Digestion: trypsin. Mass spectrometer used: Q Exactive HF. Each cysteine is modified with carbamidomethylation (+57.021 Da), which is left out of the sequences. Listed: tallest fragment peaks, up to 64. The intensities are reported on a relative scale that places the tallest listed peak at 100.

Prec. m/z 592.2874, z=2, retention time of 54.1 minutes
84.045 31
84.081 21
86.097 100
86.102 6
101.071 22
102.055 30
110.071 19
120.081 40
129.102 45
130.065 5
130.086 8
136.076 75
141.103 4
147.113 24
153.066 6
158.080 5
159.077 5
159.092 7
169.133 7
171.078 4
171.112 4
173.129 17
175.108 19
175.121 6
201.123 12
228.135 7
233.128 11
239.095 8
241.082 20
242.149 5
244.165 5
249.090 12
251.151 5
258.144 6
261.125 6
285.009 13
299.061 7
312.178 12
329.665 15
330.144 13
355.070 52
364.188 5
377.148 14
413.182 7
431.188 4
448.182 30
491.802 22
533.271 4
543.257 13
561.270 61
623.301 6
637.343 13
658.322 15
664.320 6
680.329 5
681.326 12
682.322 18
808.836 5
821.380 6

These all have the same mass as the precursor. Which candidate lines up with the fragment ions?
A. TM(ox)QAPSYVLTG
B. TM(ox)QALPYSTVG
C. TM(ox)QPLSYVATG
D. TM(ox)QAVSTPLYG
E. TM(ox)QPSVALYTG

B.

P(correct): 99%
Fragment ions: 84.045 = immonium Q-17, 86.097 = immonium L/I, 101.071 = immonium Q, 136.076 = immonium Y, 175.108 = y2, 249.090 = b2, 258.144 = y3-18, 377.148 = b3, 448.182 = b4, 533.271 = a5, 543.257 = b5-18, 561.270 = b5, 623.301 = y6, 658.322 = b6, 821.380 = b7